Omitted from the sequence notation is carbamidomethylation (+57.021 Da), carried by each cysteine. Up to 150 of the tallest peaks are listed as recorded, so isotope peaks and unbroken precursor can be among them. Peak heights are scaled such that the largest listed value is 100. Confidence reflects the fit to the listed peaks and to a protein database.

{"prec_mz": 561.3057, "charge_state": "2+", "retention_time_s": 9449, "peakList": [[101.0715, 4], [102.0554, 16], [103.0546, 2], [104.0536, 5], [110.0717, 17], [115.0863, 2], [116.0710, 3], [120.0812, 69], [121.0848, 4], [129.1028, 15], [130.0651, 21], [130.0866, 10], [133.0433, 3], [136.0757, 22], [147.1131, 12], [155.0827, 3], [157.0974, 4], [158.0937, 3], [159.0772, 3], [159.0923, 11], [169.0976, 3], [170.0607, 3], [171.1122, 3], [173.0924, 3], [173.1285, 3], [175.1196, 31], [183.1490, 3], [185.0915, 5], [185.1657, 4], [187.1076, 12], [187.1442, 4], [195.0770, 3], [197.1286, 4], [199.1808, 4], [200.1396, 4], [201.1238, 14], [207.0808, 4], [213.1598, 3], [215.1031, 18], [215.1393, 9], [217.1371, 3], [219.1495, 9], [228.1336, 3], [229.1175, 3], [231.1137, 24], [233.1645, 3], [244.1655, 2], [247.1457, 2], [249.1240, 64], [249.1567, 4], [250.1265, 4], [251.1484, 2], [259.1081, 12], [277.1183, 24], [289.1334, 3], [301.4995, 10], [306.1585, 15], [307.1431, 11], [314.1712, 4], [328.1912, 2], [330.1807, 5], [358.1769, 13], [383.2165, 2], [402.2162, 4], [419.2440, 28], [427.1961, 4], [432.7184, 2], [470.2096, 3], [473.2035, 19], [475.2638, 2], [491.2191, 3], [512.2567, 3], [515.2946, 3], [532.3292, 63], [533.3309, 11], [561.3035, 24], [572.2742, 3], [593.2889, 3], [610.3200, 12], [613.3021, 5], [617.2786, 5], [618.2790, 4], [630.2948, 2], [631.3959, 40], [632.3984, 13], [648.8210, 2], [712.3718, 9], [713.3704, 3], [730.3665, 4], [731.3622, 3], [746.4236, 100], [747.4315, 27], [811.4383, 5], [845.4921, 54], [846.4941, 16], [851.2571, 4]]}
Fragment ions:
102.0554  a_1
104.0536  immonium M
120.0812  immonium F
121.0848  immonium F iso1
158.0937  y_1-NH3
175.1196  y_1
185.1657  internal VI-CO
187.1076  internal VD-CO
213.1598  internal VI
215.1031  internal VD
219.1495  internal FV-CO
247.1457  internal FV
249.1240  a_2
250.1265  a_2 iso1
259.1081  b_2-H2O
277.1183  b_2
289.1334  y_2-NH3
306.1585  y_2
314.1712  internal VDV
358.1769  b_3-H2O
402.2162  y_3-NH3
419.2440  y_3
473.2035  b_4-H2O
491.2191  b_4
532.3292  y_4
533.3309  y_4 iso1
561.3035  p++
572.2742  b_5-H2O
631.3959  y_5
632.3984  y_5 iso1
746.4236  y_6
747.4315  y_6 iso1
845.4921  y_7
846.4941  y_7 iso1
Interpretation: EFVDVILMR [firm, 99%]
Formula: C51H84N12O14S
Monoisotopic mass: 1120.5951 Da
Explained intensity: 67%
Bond coverage: 7 of 8
Species: Gallus gallus
Measured neutral mass: 1120.597 Da
Order taken from the database: E1-F2

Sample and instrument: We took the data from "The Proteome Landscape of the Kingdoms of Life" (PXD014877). Recorded for this sample: organism: Gallus gallus; fraction: high-pH fraction 7. The protease here was trypsin. MS2 spectra: HCD, acquired on Q Exactive.